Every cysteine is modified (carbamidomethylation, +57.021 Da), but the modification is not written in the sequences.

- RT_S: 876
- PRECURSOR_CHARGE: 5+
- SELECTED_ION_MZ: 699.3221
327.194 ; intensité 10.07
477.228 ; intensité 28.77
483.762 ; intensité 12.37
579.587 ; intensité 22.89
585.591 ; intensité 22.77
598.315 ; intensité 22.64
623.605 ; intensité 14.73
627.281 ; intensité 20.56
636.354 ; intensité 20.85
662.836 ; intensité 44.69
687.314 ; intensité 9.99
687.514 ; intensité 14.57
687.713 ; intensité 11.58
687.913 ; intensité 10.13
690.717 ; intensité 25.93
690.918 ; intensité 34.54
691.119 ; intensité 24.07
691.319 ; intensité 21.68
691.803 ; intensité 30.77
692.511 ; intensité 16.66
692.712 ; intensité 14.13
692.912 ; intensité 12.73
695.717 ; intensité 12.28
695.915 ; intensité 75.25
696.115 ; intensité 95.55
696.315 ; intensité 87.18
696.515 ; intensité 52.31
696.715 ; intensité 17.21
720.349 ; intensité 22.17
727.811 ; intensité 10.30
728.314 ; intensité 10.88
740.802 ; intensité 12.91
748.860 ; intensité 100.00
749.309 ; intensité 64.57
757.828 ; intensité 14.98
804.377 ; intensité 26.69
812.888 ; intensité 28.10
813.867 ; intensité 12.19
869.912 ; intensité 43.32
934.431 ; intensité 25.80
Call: [Carbamyl]-QRQPREDGNEEDKENQGDETQGQQPPQRR
Confidence: 0.90
PTMs: carbamylation on the N-terminus
Elemental formula: C136H218N52O57
Calculated mass: 3491.5758 Da
Explained intensity: 75%
Backbone bonds with an ion: 13 of 28
Organism: Homo sapiens
Precursor neutral mass: 3491.574 Da
Peak identities: 327.194 = y5++; 477.228 = b7++; 483.762 = y8++; 585.591 = b14+++; 598.315 = y10++; 623.605 = b15+++; 627.281 = b10++; 636.354 = y5-NH3; 662.836 = y11++; 691.803 = b11++; 695.717 = parent-H2O^5; 695.915 = parent-NH3^5; 696.115 = parent-NH3^5 13C; 696.315 = parent-NH3^5 13C2; 696.515 = parent-NH3^5 13C3; 720.349 = y12++; 740.802 = b12-NH3++; 748.860 = y13++; 749.309 = b12++; 804.377 = y14-NH3++; 812.888 = y14++; 869.912 = y15++; 934.431 = y16++

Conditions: This one is from Homo sapiens. Experimental condition: clinical group: histologically normal; time: fetal; material: testis; extract: basic reversed-phase peptide fractionation; method: basic reversed-phase fractionation, LTQ Orbitrap Elite; fraction: 17. Protease: trypsin. The experiment used HCD for fragmentation.